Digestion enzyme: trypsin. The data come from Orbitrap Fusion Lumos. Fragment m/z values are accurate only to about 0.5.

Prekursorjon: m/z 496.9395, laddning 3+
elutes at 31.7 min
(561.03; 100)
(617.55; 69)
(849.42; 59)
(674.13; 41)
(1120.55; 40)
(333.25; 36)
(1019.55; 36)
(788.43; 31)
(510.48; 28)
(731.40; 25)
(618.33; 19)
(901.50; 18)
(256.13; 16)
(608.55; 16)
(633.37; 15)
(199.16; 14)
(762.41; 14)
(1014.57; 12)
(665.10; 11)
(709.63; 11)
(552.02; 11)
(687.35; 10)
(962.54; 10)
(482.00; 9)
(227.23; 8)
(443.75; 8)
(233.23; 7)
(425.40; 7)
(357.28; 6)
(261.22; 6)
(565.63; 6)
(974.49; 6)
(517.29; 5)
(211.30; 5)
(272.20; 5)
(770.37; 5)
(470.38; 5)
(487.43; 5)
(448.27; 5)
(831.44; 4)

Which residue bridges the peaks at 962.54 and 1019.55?
Here the gap is 57.01, a match for glycine (G) with its residue mass of 57.02.

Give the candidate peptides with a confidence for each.
AALLTGLSEGKDWK, firm, 99%

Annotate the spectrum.
333.25 (y2+), 448.27 (y3+), 633.37 (y5+), 762.41 (y6+), 849.42 (y7+), 425.40 (y7++), 962.54 (y8+), 482.00 (y8++), 1019.55 (y9+), 510.48 (y9++), 1120.55 (y10+), 561.03 (y10++), 617.55 (y11++), 674.13 (y12++), 709.63 (y13++), 256.13 (b3+), 470.38 (b5+), 831.44 (y7-H2O+), 552.02 (y10-H2O++), 608.55 (y11-H2O++), 665.10 (y12-H2O++)

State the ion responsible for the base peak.
The identity of the m/z 561.03 peak is y10++: the last 10 residues (TGLSEGKDWK), charge 2+.

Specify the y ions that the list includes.
y2, y3, y5, y6, y7, y8, y9, y10, y11, y12 and y13.

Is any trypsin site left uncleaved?
1, located after K11.

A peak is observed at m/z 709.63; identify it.
Peak m/z 709.63 -> y13++: the last 13 residues (ALLTGLSEGKDWK), charge 2+.